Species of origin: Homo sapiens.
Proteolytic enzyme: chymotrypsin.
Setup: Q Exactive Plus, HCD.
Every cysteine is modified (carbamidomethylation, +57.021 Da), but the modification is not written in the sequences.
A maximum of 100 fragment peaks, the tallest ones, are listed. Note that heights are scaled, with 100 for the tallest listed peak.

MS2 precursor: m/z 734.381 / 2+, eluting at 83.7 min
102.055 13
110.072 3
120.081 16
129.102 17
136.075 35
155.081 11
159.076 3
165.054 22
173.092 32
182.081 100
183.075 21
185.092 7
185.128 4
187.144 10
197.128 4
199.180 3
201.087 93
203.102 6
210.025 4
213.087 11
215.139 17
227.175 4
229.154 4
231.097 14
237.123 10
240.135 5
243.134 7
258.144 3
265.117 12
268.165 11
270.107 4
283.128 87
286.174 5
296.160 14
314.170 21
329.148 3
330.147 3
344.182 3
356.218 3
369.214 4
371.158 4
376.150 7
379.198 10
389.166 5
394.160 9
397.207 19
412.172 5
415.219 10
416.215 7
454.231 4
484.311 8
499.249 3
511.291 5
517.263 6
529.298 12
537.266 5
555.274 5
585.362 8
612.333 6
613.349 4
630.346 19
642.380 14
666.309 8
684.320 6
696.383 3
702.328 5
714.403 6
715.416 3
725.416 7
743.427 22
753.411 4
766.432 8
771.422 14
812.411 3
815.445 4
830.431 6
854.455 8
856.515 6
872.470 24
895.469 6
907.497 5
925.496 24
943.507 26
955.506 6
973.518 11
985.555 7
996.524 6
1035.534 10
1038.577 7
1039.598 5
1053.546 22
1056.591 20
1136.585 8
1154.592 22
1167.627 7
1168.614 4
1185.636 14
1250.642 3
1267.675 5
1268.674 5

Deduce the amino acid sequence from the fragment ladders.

Precursor m/z = 734.381, charge = 2+, neutral mass = 1466.747 Da.

y ions in order from the C-terminus, measured from water plus a proton (19.018):
y1 182.081: +163.063 = Y
y2 283.128: +101.047 = T
y3 412.172: +129.044 = E
y(n) 766.432: +354.260 = an unresolved gap
y(n) 895.469: +129.037 = E
y(n) 996.524: +101.055 = T
y(n) 1053.546: +57.022 = G
y(n) 1154.592: +101.046 = T
y(n) 1267.675: +113.083 = L/I
Delta (MH+ - last y): 200.08 = a gap that may be A + E (this step gives no order)

With a proton (1.007) as the starting point, the b ladder from the N-terminus reads:
b2 201.087: +200.080 = a gap that may be A + E (this step gives no order)
b3 314.170: +113.083 = L/I
b4 415.219: +101.049 = T
b(n) 702.328: +287.109 = a gap that may be T + W (this step gives no order)
b(n) 830.431: +128.103 = K
b(n) 943.507: +113.076 = L/I
b(n) 1056.591: +113.084 = L/I
b(n) 1185.636: +129.045 = E
Interval from the last b ion to the full peptide (MH+ less H2O): 264.11 = a gap that may be T + Y (this step gives no order)

The steps fix [200.080]LTGTEKLLETY, where a mass stands for residues that they leave open. Each L may be isoleucine.

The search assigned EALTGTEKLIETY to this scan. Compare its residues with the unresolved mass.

200.080 Da is EA, whose residues add up to 200.080.
Total: 1466.750 Da calculated, 1466.747 Da from the precursor.

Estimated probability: 99%
Assigned peaks:
mz,ion
102.055,a1
136.075,immonium Y
159.076,internal TG
173.092,a2
182.081,y1
183.075,b2-18
185.128,internal AL
187.144,internal LT-28
197.128,internal LT-18
199.180,internal LI-28
201.087,b2
203.102,internal TE-28
213.087,internal TE-18
215.139,internal LT
227.175,internal LI
231.097,internal TE
240.135,internal EK-18
243.134,internal IE
258.144,internal EK
265.117,y2-18
283.128,y2
286.174,a3
296.160,b3-18
314.170,b3
344.182,internal IET
356.218,internal LIE
389.166,internal TGTE
394.160,y3-18
397.207,b4-18
412.172,y3
415.219,b4
416.215,internal GTEK
454.231,b5-18
484.311,internal EKLI
555.274,b6-18
684.320,b7-18
702.328,b7
766.432,y6
812.411,b8-18
830.431,b8
895.469,y7
925.496,b9-18
943.507,b9
996.524,y8
1035.534,y9-18
1038.577,b10-18
1053.546,y9
1056.591,b10
1136.585,y10-18
1154.592,y10
1167.627,b11-18
1168.614,b11-17
1185.636,b11
1250.642,y11-17
1267.675,y11
1268.674,b12-18